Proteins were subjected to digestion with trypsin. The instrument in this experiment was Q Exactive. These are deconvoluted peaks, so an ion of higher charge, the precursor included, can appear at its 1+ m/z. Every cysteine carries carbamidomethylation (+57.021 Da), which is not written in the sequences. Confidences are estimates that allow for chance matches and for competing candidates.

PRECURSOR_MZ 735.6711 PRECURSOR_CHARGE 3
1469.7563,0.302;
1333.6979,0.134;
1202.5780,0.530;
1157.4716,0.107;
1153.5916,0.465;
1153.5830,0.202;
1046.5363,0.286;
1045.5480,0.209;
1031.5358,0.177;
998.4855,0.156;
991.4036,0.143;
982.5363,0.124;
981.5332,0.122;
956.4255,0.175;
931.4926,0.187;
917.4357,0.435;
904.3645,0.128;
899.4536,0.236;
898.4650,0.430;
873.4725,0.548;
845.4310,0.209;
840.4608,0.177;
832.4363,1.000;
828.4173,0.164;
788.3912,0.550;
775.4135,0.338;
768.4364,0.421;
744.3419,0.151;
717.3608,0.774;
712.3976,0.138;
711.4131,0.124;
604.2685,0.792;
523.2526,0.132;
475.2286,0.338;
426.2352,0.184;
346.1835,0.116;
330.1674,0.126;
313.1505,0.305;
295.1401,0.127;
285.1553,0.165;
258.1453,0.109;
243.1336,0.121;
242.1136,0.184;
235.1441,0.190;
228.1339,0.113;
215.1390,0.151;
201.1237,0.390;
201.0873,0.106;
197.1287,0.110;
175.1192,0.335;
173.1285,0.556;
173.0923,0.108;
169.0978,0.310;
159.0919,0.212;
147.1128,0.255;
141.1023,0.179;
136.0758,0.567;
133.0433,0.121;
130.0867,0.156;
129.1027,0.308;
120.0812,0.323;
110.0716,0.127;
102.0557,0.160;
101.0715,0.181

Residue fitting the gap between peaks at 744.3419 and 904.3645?
The observed gap, 160.0226, agrees with the residue mass of cysteine (C) with carbamidomethylation, 160.0306.

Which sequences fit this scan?
KEEEDICSPSLEALEENGR
Est. probability: 0.99

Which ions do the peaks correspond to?
102.0557	immonium E
133.0433	immonium C(cam)
175.1192	y1+
258.1453	b2+
330.1674	SLE internal
346.1835	y3+
475.2286	y4+
604.2685	y5+
744.3419	b6+
788.3912	y7+
904.3645	b7+
917.4357	y8+
991.4036	b8+
1157.4716	b10-H2O+

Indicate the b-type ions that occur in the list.
b2, b6, b7 and b8.